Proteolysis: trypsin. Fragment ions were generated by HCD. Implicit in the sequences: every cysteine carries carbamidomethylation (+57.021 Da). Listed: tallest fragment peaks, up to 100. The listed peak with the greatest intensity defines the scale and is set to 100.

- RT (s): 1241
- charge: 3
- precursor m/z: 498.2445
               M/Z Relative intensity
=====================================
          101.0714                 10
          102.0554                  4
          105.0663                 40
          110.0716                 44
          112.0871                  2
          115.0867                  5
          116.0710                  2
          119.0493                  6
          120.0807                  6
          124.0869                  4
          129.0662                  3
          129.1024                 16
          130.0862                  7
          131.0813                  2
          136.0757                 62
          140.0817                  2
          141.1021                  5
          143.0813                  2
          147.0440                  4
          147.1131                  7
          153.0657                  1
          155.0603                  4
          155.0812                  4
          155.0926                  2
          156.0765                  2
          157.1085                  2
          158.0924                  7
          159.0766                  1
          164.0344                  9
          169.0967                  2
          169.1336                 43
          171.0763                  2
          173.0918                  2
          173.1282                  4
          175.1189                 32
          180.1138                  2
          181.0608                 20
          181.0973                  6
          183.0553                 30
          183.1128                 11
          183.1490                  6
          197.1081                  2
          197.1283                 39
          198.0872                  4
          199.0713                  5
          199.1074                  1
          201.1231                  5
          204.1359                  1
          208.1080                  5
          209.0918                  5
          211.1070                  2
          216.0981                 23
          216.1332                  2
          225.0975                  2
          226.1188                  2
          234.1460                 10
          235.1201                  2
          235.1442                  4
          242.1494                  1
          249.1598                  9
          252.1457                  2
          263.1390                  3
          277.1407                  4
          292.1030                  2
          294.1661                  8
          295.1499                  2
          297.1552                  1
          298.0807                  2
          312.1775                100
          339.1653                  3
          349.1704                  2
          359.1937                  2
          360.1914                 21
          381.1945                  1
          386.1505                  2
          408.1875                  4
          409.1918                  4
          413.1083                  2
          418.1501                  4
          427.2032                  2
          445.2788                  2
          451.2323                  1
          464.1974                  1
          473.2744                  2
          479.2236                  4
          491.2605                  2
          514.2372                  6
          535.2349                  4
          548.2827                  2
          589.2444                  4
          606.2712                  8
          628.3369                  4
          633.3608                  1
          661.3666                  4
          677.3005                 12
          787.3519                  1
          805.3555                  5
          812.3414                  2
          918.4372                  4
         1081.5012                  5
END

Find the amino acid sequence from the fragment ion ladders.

The precursor, m/z 498.2445 with charge state 3+, has neutral mass 1491.712 Da.

Start at 19.018 (water plus a proton) and follow the y series from the C-terminus:
y1 175.1189: +156.1011 = R
y2 312.1775: +137.0586 = H
y3 427.2032: +115.0257 = a gap consistent with D
y4 514.2372: +87.0340 = S
y5 677.3005: +163.0633 = Y
y6 805.3555: +128.0550 = Q
y7 918.4372: +113.0817 = L/I
y8 1081.5012: +163.0640 = Y
Step from the final y ion to the whole peptide (MH+): 411.22 = a gap that this step does not resolve

Reading, N- to C-terminus: (411.22 Da)YLQYS(115.0257 Da)HR (unresolved stretches are given as masses). Any L could be I.

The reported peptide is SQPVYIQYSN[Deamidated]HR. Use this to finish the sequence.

411.22: SQPV, 411.212 by calculation
115.0257: N[Deamidated], 115.027 by calculation
Its calculated mass is 1491.711 Da, and the precursor gives 1491.712.

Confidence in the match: 0.99
Peak annotations:
y1: 175.1189
y2: 312.1775
y3: 427.2032
y4: 514.2372
y5: 677.3005
y6: 805.3555
y7: 918.4372
y8: 1081.5012
b2: 216.0981
y1-H2O: 157.1085
y1-NH3: 158.0924
y2-H2O: 294.1661
y2-NH3: 295.1499
y3-H2O: 409.1918
y6-H2O: 787.3519
b2-H2O: 198.0872
b2-NH3: 199.0713
internal PVY: 360.1914
internal PVYI: 473.2744
immonium Q: 101.0714
immonium H: 110.0716
immonium R-NH3: 112.0871
immonium Y: 136.0757